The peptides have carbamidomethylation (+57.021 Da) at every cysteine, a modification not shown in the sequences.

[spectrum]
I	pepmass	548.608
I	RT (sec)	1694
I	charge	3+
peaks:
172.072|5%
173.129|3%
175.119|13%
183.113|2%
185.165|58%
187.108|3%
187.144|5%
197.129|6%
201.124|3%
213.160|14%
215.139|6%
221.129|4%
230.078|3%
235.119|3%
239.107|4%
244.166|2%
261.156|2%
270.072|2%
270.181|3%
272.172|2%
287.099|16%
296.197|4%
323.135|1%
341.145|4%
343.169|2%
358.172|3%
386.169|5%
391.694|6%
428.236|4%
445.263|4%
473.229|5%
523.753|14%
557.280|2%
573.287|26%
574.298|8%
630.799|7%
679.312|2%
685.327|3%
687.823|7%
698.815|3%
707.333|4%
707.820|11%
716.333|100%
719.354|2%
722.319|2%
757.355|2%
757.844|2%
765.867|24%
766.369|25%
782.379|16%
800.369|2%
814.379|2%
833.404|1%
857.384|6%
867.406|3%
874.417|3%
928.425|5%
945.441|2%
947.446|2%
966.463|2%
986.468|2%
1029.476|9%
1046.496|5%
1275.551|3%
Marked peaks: 172.072 GN internal, 173.129 VT-CO internal, 175.119 y1, 183.113 VT-H2O internal, 185.165 a2, 201.124 VT internal, 213.160 b2, 230.078 ND internal, 270.181 b3, 287.099 GND internal, 343.169 y6-H2O^2, 386.169 VGND internal, 428.236 y4-NH3, 445.263 y4, 473.229 y9^2, 523.753 y10^2, 557.280 y5-NH3, 573.287 y11^2, 630.799 y12^2, 679.312 y13-NH3^2, 687.823 y13^2, 707.333 y14-H2O^2, 707.820 y14-NH3^2, 716.333 y14^2, 757.355 y15-NH3^2, 765.867 y15^2, 766.369 y15^2 isotope, 800.369 y7-NH3, 857.384 y8-NH3, 874.417 y8, 928.425 y9-NH3, 1029.476 y10-NH3, 1046.496 y10
Candidate: IVGNDVTAGNEEGGRR [99%]
Intensity explained: 78%; Cleavages seen: 10 of 15; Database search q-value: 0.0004

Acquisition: The digestion used trypsin. Acquired on Q Exactive.